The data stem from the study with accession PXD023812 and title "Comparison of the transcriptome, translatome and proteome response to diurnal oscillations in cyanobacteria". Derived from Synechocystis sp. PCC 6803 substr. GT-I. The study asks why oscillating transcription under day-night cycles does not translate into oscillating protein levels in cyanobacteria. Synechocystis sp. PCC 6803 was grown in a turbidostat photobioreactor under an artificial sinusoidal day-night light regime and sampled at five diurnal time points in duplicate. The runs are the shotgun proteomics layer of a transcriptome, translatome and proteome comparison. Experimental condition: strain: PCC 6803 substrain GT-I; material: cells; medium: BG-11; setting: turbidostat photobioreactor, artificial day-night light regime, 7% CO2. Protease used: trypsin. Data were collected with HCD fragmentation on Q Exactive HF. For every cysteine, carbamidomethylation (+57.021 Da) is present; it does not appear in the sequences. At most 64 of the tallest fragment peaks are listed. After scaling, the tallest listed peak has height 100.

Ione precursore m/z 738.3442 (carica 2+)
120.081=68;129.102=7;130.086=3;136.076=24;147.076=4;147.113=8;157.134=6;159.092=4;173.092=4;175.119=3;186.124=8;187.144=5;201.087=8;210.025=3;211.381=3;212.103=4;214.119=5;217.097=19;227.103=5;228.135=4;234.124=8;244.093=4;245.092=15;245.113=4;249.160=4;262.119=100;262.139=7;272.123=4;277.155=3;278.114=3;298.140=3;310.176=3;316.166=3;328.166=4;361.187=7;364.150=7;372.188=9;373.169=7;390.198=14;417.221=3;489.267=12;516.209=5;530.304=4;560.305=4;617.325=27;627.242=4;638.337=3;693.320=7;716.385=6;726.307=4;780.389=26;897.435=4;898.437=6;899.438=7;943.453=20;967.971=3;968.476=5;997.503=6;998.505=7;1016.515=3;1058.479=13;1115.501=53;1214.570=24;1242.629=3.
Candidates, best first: {"FNVGDYYGAVQDK": "very high"}
PTMs: none | Elemental formula: C67H94N16O22 | Calculated monoisotopic mass: 1474.6729 Da | Mass error: +0.7 ppm | Bonds covered: 11 of 12 | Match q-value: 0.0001 | Organism: Synechocystis sp.
Explained peaks:
147.113 y1
262.139 y2
390.198 y3
489.267 y4
560.305 y5
617.325 y6
780.389 y7
943.453 y8
1058.479 y9
1115.501 y10
262.119 b2
361.187 b3
129.102 y1-H2O
130.086 y1-NH3
245.113 y2-NH3
372.188 y3-H2O
373.169 y3-NH3
245.092 b2-NH3
516.209 b5-NH3
234.124 a2
186.124 internal-NV-CO
214.119 internal-NV
228.135 internal-VQ
244.093 internal-QD
272.123 internal-VGD
120.081 imm F
136.076 imm Y
Another precursor seems to contribute: YNPPSGGPAEPEATQWIQNR [z=3] - y1 175.119, b2 278.114, y3 417.221, y4 530.304, y5 716.385, y10 1242.629